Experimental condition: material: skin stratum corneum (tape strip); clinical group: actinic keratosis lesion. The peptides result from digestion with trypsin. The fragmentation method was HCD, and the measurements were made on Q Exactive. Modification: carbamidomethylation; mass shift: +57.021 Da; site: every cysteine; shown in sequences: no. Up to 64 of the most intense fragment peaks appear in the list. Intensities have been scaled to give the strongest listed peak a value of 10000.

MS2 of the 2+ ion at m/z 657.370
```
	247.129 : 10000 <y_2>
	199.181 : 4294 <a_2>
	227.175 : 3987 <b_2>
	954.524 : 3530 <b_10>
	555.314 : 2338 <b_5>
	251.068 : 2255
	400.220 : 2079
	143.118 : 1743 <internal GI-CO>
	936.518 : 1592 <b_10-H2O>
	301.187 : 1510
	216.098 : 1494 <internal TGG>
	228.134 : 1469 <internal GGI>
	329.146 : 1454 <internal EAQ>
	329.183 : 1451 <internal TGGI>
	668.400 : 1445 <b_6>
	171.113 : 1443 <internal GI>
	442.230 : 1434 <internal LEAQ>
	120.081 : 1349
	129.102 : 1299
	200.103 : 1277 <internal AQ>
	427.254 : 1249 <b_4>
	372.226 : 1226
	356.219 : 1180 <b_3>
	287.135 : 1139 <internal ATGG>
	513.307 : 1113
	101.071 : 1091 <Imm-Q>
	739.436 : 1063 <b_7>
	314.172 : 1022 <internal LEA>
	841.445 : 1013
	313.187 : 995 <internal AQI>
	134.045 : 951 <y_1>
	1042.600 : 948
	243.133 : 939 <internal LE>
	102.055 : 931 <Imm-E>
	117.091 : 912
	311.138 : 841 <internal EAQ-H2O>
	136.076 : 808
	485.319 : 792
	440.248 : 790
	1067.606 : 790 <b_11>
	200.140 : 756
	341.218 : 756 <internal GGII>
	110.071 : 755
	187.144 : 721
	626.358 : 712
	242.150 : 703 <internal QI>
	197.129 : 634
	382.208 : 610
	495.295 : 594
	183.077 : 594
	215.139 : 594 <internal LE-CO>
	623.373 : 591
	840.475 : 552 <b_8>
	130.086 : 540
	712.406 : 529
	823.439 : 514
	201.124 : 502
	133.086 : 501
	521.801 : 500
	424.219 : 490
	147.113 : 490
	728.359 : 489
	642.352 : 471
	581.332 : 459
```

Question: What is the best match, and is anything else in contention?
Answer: {"LLEAQIATGGIID": "very high, 99%"}